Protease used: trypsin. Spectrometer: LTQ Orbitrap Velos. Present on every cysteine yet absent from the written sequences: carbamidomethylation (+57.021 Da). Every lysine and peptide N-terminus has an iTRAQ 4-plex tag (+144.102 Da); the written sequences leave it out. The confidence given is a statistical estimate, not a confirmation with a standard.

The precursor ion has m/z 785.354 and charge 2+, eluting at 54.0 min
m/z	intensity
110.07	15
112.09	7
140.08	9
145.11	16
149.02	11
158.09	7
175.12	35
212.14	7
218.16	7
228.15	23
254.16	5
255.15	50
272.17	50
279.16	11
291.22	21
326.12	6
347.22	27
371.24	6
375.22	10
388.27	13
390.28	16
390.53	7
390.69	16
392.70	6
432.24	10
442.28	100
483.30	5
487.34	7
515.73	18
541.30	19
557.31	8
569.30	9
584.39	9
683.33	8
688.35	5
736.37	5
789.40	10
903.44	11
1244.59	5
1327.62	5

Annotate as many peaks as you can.
175.12: y(1) +R
272.17: y(2) +P
371.24: y(3) +V
442.28: y(4) +A
557.31: y(5) +D
688.35: y(6) +M
789.40: y(7) +T
903.44: y(8) +N
1244.59: y(11) +FGH
326.12: b(1) +T(ph)
158.09: y(1)-NH3
254.16: y(2)-H2O
255.15: y(2)-NH3
375.22: b(2)-H3PO4
432.24: b(3)-H3PO4
569.30: b(4)-H3PO4
683.33: b(5)-H3PO4
392.70: b(6)-H3PO4++
515.73: b(8)-H3PO4++
736.37: prec-H3PO4++
110.07: imm H
112.09: imm R-NH3
145.11: intact tag

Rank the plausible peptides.
#1 T(ph)FGHNTMDAVPR (0.99)